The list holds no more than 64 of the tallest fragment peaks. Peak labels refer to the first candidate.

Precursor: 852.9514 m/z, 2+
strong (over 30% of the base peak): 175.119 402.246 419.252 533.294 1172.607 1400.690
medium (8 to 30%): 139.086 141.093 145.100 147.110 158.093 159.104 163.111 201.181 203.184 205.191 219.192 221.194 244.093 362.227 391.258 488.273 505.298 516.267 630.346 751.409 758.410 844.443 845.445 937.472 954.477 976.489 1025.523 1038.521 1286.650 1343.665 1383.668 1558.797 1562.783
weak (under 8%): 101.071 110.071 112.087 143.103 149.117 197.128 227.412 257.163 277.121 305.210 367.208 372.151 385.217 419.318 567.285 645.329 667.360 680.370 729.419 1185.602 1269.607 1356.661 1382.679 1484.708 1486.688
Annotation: 175.119 y1 | 402.246 y3 | 645.329 y5 | 758.410 y6 | 845.445 y7 | 976.489 y8 | 1172.607 y10 | 1286.650 y11 | 419.252 b1 | 533.294 b2 | 630.346 b3 | 729.419 b4 | 158.093 y1-NH3 | 257.163 y2-NH3 | 385.217 y3-NH3 | 1269.607 y11-NH3 | 516.267 b2-NH3 | 391.258 a1 | 505.298 a2 | 844.443 precursor-NH3(2+) | 197.128 int(PV) | 244.093 int(QD) | 372.151 int(QDQ) | 101.071 immonium Q | 112.087 immonium R-NH3 | 305.210 intact tag
First choice: [iTRAQ8plex]-NNPVMSLQDQVR - high, 99%
Error: -2.9 ppm | Share of listed intensity explained: 47% | Bonds covered: 9 of 11 | Protein: Heparan sulfate 2-O-sulfotransferase 1 (HS2ST1, A0A8C2PHB3) | Neutral mass: 1703.888 Da

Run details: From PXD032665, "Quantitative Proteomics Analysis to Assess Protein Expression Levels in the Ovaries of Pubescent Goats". This sample is of Capra hircus origin. Sample conditions: strain: Anhui white goat; material: ovary; itraq mix: prepubertal and pubertal ovaries. The protein sample was treated with trypsin for digestion. Instrument = Q Exactive HF.